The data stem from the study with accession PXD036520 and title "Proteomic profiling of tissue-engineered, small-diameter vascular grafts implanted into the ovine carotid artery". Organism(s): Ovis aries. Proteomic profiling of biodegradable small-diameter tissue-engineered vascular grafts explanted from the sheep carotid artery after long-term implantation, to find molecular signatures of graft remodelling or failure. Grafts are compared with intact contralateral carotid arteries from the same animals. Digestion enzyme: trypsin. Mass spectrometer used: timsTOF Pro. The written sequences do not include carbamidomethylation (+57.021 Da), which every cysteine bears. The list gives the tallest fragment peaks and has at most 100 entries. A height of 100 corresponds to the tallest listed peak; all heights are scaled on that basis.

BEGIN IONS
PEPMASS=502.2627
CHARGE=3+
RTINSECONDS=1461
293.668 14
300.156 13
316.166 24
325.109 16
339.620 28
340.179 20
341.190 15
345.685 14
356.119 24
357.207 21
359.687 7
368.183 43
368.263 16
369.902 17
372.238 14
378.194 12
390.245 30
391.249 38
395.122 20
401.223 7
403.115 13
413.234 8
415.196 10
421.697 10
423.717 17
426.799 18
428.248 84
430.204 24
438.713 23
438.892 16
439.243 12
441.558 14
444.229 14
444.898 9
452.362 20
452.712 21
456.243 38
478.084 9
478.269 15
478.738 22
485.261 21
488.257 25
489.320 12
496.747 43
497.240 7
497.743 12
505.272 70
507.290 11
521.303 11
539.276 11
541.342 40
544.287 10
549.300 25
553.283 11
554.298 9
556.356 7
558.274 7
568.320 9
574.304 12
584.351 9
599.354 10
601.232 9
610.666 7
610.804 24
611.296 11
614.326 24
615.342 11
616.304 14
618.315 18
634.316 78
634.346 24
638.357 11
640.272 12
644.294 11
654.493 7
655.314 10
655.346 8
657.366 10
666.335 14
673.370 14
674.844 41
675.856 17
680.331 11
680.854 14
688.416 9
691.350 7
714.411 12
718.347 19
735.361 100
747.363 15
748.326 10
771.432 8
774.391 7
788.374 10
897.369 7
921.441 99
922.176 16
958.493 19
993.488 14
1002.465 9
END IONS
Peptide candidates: {"[+43.0058]-IKDIAWTEDSKR": "75%", "IK[+43.0058]DIAWTEDSKR": "10%", "another sequence or form": "15%"}
Positional isomers that this scan does not fully resolve.
Fragment ions for the leading candidate: 390.245: y(3), 505.272: y(4), 634.316: y(5), 735.361: y(6), 368.183: y(6)++, 921.441: y(7), 496.747: y(8)++, 553.283: y(9)++, 610.804: y(10)++, 674.844: y(11)++, 584.351: b(5), 558.274: b(9)++, 372.238: y(3)-H2O, 616.304: y(5)-H2O, 718.347: y(6)-NH3, 452.712: y(7)-NH3++, 544.287: y(9)-H2O++, 666.335: y(11)-NH3++, 300.156: internal DIA, 428.248: internal KDIA